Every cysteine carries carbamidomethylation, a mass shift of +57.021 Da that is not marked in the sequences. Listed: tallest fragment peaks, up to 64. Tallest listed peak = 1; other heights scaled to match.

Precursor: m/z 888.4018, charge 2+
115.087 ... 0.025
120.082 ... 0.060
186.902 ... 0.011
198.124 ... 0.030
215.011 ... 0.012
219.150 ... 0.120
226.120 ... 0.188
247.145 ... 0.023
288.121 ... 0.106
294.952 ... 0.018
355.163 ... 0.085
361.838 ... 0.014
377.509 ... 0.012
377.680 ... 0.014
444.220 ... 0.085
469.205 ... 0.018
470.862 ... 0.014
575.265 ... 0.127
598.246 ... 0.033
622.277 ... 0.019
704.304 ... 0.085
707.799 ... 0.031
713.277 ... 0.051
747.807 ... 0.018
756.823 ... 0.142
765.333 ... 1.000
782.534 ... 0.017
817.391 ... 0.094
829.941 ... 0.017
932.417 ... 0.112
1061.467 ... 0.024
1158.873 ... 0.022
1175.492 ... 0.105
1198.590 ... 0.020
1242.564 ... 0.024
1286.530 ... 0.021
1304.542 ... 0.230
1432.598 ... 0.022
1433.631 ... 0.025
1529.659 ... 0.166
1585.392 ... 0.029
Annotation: y3 +PGD = 288.12 | y4 +R = 444.22 | y5 +M = 575.27 | y6 +E = 704.30 | y7 +L = 817.39 | y8 +D = 932.42 | y9 +E = 1061.47 | y10 +N = 1175.49 | y11 +E = 1304.54 | y12 +Q = 1432.60 | y13 +P = 1529.66 | y13(2+) = 765.33 | b2 +FV = 247.15 | y11-H2O = 1286.53 | y12-H2O(2+) = 707.80 | y13-NH3(2+) = 756.82 | a2 = 219.15 | int. PQ-CO = 198.12 | int. PQ = 226.12 | int. PQE = 355.16 | int. PQEN = 469.21 | int. PQENE = 598.25 | int. PQENED = 713.28 | F immonium = 120.08
Candidate: FVPQENEDLEMRPGD
Conf.: 0.99
Mods: none; Molecular formula: C75H114N20O28S; Mass error: +3.3 ppm; Bond coverage: 11 of 14; Protein: SH3 and cysteine-rich domain-containing protein (STAC, Q99469); Protein positions: 296-310; Protein's organism: Homo sapiens; Precursor neutral mass: 1774.789 Da

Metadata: Organism of origin: Homo sapiens. Ion dissociation was performed by HCD.